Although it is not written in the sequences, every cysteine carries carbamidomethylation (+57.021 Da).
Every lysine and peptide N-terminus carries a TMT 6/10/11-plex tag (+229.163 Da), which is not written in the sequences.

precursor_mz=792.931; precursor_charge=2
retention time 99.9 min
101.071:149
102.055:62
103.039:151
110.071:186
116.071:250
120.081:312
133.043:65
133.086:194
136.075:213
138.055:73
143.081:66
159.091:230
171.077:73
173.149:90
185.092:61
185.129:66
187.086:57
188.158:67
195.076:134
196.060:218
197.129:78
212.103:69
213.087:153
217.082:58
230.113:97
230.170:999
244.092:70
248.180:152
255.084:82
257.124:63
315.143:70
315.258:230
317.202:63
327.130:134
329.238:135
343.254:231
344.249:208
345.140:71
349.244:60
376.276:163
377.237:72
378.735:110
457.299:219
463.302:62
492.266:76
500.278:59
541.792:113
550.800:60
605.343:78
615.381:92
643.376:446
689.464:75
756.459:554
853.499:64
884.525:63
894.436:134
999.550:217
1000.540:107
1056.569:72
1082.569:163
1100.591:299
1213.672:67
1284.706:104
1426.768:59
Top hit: VQWIQDTIAANP
Confidence in the match: 99%
Alternative assignments: none close
PTMs: only the fixed ones | Formula: C69[13C]4H114N17[15N]O21 | Theoretical neutral mass: 1583.8510 Da | Cleavages seen: 11 of 11 | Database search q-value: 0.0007 | Measured neutral mass: 1583.847 Da | Residues the ladder does not order: none
Fragment ions: 101.07 immonium Q; 116.07 y1; 159.09 immonium W; 212.10 y2-H2O; 213.09 y2-NH3; 230.11 y2; 230.17 intact tag; 257.12 int. AAN; 327.13 int. QDT-H2O; 329.24 b1; 345.14 int. QDT; 457.30 b2; 615.38 a3; 643.38 b3; 756.46 b4; 884.53 b5; 999.55 b6; 1082.57 b7-H2O; 1100.59 b7; 1213.67 b8; 1284.71 b9

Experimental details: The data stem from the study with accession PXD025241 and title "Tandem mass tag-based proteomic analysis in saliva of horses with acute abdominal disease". Sample origin: Equus caballus. The enzyme used for digestion was trypsin. Measured on Q Exactive Plus.